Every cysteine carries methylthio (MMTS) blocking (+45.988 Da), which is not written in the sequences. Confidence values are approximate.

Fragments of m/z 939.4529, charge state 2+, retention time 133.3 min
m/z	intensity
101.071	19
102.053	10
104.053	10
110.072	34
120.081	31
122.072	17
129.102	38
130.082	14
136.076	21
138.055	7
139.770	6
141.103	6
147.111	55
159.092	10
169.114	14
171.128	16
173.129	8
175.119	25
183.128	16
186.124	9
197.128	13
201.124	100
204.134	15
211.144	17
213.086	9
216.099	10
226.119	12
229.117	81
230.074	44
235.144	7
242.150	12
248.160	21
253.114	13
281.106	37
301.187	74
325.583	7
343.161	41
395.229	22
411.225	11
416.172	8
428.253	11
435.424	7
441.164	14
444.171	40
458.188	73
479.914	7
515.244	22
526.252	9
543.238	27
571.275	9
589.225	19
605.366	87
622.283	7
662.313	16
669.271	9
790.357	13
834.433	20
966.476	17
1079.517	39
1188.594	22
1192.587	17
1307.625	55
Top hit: DINDIDINMNDPLFTK (confidence 0.99)
Matched intensity: 51%
Backbone bonds with an ion: 11 of 15
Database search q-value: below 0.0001
Fragment ions:
y1 147.111
y2 248.160
y3 395.229
y5 605.366
y7 834.433
y9 1079.517
y10 1192.587
y11 1307.625
b2 229.117
b3 343.161
b4 458.188
b5 571.275
y1-18 129.102
b4-17 441.164
b6-17 669.271
a2 201.124
internal-PL 211.144
internal-DP 213.086
Imm-M 104.053
Imm-F 120.081

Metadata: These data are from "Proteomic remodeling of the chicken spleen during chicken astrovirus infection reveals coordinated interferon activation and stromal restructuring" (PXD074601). In terms of species, the sample is from Gallus gallus. Experimental condition: strain: specific-pathogen-free White Leghorn; material: spleen; time: 4 days post-infection. Peptides were produced with trypsin as the protease. MS/MS acquired on Q Exactive.